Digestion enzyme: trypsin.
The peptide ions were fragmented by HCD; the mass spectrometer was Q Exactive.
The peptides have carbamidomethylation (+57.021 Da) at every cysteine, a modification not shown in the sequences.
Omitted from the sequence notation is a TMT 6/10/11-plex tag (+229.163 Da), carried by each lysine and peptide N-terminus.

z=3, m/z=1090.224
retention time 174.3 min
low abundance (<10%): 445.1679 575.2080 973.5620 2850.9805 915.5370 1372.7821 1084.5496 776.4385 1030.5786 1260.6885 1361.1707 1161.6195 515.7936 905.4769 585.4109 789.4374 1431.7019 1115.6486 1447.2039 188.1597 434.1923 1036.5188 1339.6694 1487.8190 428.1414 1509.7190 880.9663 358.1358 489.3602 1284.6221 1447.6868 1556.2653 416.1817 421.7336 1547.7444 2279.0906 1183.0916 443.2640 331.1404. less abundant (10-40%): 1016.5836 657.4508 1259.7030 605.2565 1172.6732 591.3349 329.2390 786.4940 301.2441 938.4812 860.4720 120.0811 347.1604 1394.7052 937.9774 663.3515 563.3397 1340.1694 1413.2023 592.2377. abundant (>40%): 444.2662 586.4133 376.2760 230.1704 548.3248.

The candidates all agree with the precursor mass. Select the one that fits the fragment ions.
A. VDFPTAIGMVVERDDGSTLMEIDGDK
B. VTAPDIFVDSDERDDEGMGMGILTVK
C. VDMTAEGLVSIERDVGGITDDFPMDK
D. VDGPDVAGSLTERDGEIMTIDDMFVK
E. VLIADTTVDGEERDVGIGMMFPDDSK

Answer: A
Ion matches (b and y): 22 for A, 4 for B, 5 for C, 6 for D and 3 for E.

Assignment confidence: 99%
Fragment assignments: {"F immonium": 120.0811, "cleaved tag": 230.1704, "a1": 301.2441, "b1": 329.2390, "y1": 376.2760, "b2": 444.2662, "y3": 548.3248, "a3": 563.3397, "b3": 591.3349, "y4": 663.3515, "y5": 776.4385, "b5": 789.4374, "b6": 860.4720, "y6": 905.4769, "b15++": 937.9774, "b15++ 13C": 938.4812, "b7": 973.5620, "b8": 1030.5786, "y7": 1036.5188, "precursor-NH3+++": 1084.5496, "b9": 1161.6195, "b10": 1260.6885, "y23++": 1339.6694, "y23++ 13C": 1340.1694, "b23++": 1361.1707, "y11": 1394.7052, "y24++": 1413.2023, "b25++": 1447.2039, "y12": 1509.7190, "y19-NH3": 2279.0906}